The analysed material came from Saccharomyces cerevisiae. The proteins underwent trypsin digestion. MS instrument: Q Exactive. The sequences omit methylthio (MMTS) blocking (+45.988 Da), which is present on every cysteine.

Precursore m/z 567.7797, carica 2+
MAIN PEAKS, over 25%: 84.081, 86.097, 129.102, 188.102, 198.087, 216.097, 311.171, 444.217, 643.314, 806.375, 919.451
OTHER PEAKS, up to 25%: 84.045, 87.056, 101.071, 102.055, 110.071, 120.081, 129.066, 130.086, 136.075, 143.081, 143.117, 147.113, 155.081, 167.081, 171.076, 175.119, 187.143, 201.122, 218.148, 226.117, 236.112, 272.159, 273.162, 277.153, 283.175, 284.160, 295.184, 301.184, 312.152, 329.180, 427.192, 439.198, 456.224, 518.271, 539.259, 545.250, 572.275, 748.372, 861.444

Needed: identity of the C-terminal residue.
The residue is arginine (R).

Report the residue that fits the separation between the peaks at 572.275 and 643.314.
The gap comes to 71.039. The residue that fits is alanine (A), residue mass 71.037.

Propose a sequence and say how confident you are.
NTIYAQPGDR
Confidence: 99%

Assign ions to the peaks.
84.045 imm(Q-17), 86.097 imm(L/I), 87.056 a1, 101.071 imm(Q), 136.075 imm(Y), 155.081 PG internal, 175.119 y1, 188.102 a2, 198.087 b2-18, 216.097 b2, 226.117 QP internal, 277.153 IY internal, 301.184 a3, 311.171 b3-18, 312.152 b3-17, 329.180 b3, 427.192 y4-17, 444.217 y4, 572.275 y5, 643.314 y6, 806.375 y7, 919.451 y8

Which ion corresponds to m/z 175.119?
The ion observed at m/z 175.119 is y1. It represents the last residue (R), charge 1+.

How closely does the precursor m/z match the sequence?
We calculate m/z 567.7805, so the error is -1.5 ppm.

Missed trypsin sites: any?
No.